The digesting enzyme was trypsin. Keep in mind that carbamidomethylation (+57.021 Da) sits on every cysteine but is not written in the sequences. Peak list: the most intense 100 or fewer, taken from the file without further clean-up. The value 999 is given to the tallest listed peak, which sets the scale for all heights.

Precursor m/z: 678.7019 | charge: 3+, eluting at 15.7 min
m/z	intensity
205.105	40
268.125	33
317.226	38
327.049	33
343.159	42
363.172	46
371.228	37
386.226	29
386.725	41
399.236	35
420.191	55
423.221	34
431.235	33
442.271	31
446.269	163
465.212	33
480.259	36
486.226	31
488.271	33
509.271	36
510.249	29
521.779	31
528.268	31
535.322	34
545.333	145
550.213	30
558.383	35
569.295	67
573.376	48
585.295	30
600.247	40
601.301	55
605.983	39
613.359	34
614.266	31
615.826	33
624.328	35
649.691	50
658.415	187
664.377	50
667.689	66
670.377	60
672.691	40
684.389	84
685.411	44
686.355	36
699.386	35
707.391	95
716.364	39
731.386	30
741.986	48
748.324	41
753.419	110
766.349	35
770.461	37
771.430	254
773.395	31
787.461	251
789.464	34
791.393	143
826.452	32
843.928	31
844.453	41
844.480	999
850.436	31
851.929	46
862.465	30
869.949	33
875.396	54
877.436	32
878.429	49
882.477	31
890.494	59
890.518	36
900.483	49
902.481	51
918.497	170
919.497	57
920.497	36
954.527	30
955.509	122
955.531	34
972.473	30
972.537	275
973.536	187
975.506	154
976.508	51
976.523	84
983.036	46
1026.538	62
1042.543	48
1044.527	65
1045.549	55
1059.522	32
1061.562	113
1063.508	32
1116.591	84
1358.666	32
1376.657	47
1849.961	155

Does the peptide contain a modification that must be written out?
No, nothing to report.

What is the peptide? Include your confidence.
ALLKEESFGSQGEIVDALK - 99%

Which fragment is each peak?
371.228 -> int LKE, 420.191 -> int FGSQ, 446.269 -> y4, 488.271 -> b9++, 521.779 -> y10-NH3++, 545.333 -> y5, 624.328 -> b12++, 658.415 -> y6, 672.691 -> precursor-H2O+++, 684.389 -> b6, 753.419 -> b7-H2O, 771.430 -> b7, 787.461 -> y7, 843.928 -> b16-NH3++, 844.480 -> y8, 900.483 -> b8-H2O, 918.497 -> b8, 919.497 -> b8 iso1, 920.497 -> b8 iso2, 954.527 -> y9-H2O, 955.509 -> y9-NH3, 955.531 -> y9-H2O iso1, 972.537 -> y9, 973.536 -> y9 iso1, 975.506 -> b9, 976.508 -> b9 iso1, 1042.543 -> y10-NH3, 1044.527 -> b10-H2O, 1116.591 -> y11, 1358.666 -> b13-H2O, 1376.657 -> b13, 1849.961 -> y17